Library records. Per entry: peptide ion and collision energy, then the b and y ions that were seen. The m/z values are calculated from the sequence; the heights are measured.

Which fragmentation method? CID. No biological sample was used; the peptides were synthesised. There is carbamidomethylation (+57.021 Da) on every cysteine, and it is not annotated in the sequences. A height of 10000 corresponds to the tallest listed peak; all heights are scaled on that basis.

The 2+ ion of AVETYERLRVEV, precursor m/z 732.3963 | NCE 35
-----
673.8568 10000 [b11²⁺]
582.8222 6602 [y9²⁺]
615.3824 5098 [y5]
559.8013 3000 [b9²⁺]
386.2454 1801 [y6²⁺]
771.4835 1500 [y6]
696.8777 1400 [y11²⁺]
502.2984 1100 [y4]
647.3435 1100 [y10²⁺]
609.3355 800 [b10²⁺]
532.2984 700 [y8²⁺]
849.4101 700 [b7]
450.7667 600 [y7²⁺]
693.3090 600 [b6]
962.4942 600 [b8]
300.1554 400 [b3]
401.2031 400 [b4]
247.1288 300 [y2]
564.2664 300 [b5]
481.7507 200 [b8²⁺]
1063.5895 200 [y8]
1118.5953 200 [b9]
1217.6637 200 [b10]
900.5261 100 [y7]
1346.7063 100 [b11]
-----

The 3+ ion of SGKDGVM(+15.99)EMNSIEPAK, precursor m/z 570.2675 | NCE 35
-----
758.4043 10000 [y7]
557.3293 5752 [y5]
644.3614 5249 [y6]
533.2206 5000 [b10²⁺]
476.1992 4500 [b9²⁺]
315.2027 4250 [y3]
444.2453 4250 [y4]
697.8000 3750 [b13²⁺]
820.3505 3000 [b8]
544.2725 2749 [b6]
410.6789 2500 [b8²⁺]
781.8449 2250 [b15²⁺]
583.2650 2000 [y10²⁺]
633.2787 2000 [b12²⁺]
691.3079 1750 [b7]
718.8234 1750 [y13²⁺]
782.8709 1750 [y14²⁺]
346.1576 1500 [b7²⁺]
445.2041 1250 [b5]
811.3817 1250 [y15²⁺]
379.7058 1000 [y7²⁺]
889.4448 1000 [y8]
951.3911 1000 [b9]
1018.4874 1000 [y9]
272.6399 750 [b6²⁺]
273.1557 750 [b3]
388.1827 750 [b4]
509.7473 750 [y9²⁺]
661.3099 500 [y12²⁺]
746.3264 500 [b14²⁺]
222.6263 250 [y4²⁺]
-----

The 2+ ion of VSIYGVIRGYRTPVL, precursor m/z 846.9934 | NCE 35
-----
805.4567 10000 [y7]
781.4461 8198 [b14²⁺]
632.8617 5200 [b11²⁺]
888.5302 4099 [b8]
683.3855 3301 [b12²⁺]
945.5516 2400 [b9]
403.2320 1899 [y7²⁺]
732.4291 1899 [b7]
1108.6150 1801 [b10]
615.8695 1500 [y11²⁺]
697.4012 1500 [y12²⁺]
731.9119 1500 [b13²⁺]
748.4352 1500 [y6]
797.4592 1500 [y14²⁺]
753.9432 1400 [y13²⁺]
585.3719 1200 [y5]
961.5578 1100 [y8]
1074.6418 1100 [y9]
429.2708 900 [y4]
328.2231 800 [y3]
619.3450 800 [b6]
1264.7161 700 [b11]
520.2766 500 [b5]
587.3588 500 [y10²⁺]
537.8246 400 [y9²⁺]
300.1918 300 [b3]
463.2551 300 [b4]
1173.7102 300 [y10]
1230.7317 300 [y11]
1393.7950 300 [y12]
444.7687 100 [b8²⁺]
481.2825 100 [y8²⁺]
554.8111 100 [b10²⁺]
-----

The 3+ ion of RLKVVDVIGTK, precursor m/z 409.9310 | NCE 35
-----
398.2874 10000 [b3]
632.3614 9492 [y6]
517.3344 5444 [y5]
356.2292 5190 [b6²⁺]
497.3558 4304 [b4]
298.7158 3923 [b5²⁺]
418.2660 3923 [y4]
305.1819 3164 [y3]
249.1815 2786 [b4²⁺]
731.4298 2152 [y7]
366.2185 1772 [y7²⁺]
147.1128 1519 [y1]
462.3055 1140 [b8²⁺]
541.3400 1140 [b10²⁺]
479.8002 1013 [y9²⁺]
596.4243 1013 [b5]
711.4512 1013 [b6]
270.1924 886 [b2]
248.1605 633 [y2]
316.6843 506 [y6²⁺]
490.8162 380 [b9²⁺]
135.5999 253 [b2²⁺]
209.6366 253 [y4²⁺]
415.7527 253 [y8²⁺]
810.5196 253 [b7]
830.4982 253 [y8]
199.6473 127 [b3²⁺]
-----

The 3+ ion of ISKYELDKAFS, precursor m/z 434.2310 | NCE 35
-----
594.3008 10000 [y10²⁺]
598.3215 1600 [b10²⁺]
550.7848 1500 [y9²⁺]
567.2773 1100 [y5]
367.7078 600 [b6²⁺]
425.2213 500 [b7²⁺]
621.3243 500 [b5]
201.1234 300 [b2]
340.6843 300 [y6²⁺]
680.3614 300 [y6]
253.1183 200 [y2]
311.1658 200 [b5²⁺]
452.2504 200 [y4]
972.4673 200 [y8]
524.7873 100 [b9²⁺]
-----

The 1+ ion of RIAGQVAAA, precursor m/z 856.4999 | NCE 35
-----
767.4523 10000 [b8]
696.4152 3899 [b7]
398.2510 2300 [b4]
625.3780 2300 [b6]
526.3096 1700 [b5]
700.3988 900 [y8]
270.1924 300 [b2]
341.2296 200 [b3]
459.2562 200 [y5]
587.3148 200 [y7]
-----

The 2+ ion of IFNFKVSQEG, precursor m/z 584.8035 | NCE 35
-----
908.4472 10000 [y8]
547.2875 5171 [b9²⁺]
964.5251 3147 [b8]
261.1598 2698 [b2]
794.4043 2360 [y7]
519.2409 2247 [y5]
647.3359 2247 [y6]
749.4344 2135 [b6]
522.2711 1910 [b4]
836.4665 1686 [b7]
528.2615 1461 [y9²⁺]
375.2027 1349 [b3]
650.3661 1236 [b5]
420.1725 1124 [y4]
1055.5156 899 [y9]
454.7273 787 [y8²⁺]
482.7662 787 [b8²⁺]
205.0819 450 [y2]
333.1405 450 [y3]
397.7058 225 [y7²⁺]
418.7369 225 [b7²⁺]
-----

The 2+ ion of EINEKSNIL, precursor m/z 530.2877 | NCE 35
-----
464.7404 10000 [b8²⁺]
408.1983 4211 [b7²⁺]
817.4414 3289 [y7]
928.4734 1842 [b8]
815.3893 1448 [b7]
243.1339 1184 [b2]
245.1860 1184 [y2]
574.3559 1184 [y5]
446.2609 921 [y4]
409.2243 789 [y7²⁺]
486.2195 789 [b4]
703.3985 789 [y6]
351.1768 526 [b6²⁺]
465.7664 526 [y8²⁺]
307.6609 395 [b5²⁺]
359.2289 395 [y3]
614.3144 263 [b5]
357.1768 132 [b3]
-----

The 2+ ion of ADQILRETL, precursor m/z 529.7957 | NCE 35
-----
464.2484 10000 [b8²⁺]
518.2933 6802 [y4]
428.2140 5400 [b4]
631.3774 5400 [y5]
697.3992 3201 [b6]
927.4894 3201 [b8]
436.7636 3000 [y7²⁺]
744.4614 3000 [y6]
826.4418 2800 [b7]
494.2771 2200 [y8²⁺]
315.1299 2000 [b3]
413.7245 2000 [b7²⁺]
233.1496 1801 [y2]
541.2980 1600 [b5]
349.2032 1200 [b6²⁺]
362.1922 800 [y3]
187.0713 600 [b2]
259.6503 600 [y4²⁺]
316.1923 400 [y5²⁺]
372.7343 400 [y6²⁺]
872.5200 400 [y7]
-----